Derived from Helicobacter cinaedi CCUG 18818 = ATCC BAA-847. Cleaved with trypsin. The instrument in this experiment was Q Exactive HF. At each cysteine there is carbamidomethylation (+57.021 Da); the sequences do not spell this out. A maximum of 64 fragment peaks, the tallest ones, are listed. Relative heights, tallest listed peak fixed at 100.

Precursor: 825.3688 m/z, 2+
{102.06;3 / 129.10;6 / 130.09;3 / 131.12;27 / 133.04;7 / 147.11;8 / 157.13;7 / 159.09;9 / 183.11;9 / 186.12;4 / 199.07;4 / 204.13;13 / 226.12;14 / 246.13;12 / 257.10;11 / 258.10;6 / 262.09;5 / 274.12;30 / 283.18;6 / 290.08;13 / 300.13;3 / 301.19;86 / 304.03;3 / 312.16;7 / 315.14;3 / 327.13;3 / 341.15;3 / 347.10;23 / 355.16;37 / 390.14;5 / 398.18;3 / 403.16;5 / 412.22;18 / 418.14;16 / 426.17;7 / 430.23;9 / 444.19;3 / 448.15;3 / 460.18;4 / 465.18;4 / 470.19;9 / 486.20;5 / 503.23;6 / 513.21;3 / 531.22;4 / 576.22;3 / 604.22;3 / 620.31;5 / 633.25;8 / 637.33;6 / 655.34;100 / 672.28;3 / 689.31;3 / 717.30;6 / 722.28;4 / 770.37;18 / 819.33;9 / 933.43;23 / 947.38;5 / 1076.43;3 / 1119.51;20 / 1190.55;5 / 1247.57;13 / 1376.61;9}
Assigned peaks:
102.06 → imm E
129.10 → y1-H2O
130.09 → y1-NH3
133.04 → imm C(cam)
147.11 → y1
159.09 → imm W
186.12 → y2-H2O
204.13 → y2
226.12 → internal PQ
246.13 → a2
262.09 → internal CE-CO
274.12 → b2
283.18 → y3-H2O
290.08 → internal CE
301.19 → y3
315.14 → internal GAW
341.15 → internal DPQ
347.10 → internal CEG
355.16 → internal PQE
403.16 → b3
412.22 → y4-H2O
418.14 → internal CEGA
430.23 → y4
444.19 → internal EGAW
460.18 → b4
465.18 → internal WYD
470.19 → internal DPQE
503.23 → a5
513.21 → b5-H2O
531.22 → b5
637.33 → y6-H2O
655.34 → y6
689.31 → a6
717.30 → b6
770.37 → y7
933.43 → y8
1119.51 → y9
1190.55 → y10
1247.57 → y11
1376.61 → y12
Best match: LCEGAWYDPQEPGK [very high]
PTMs: only the fixed ones
Monoisotopic mass: 1648.7192 Da
Bond coverage: 11 of 13
Order not fixed by the main ion series: L1-C2, P9-Q10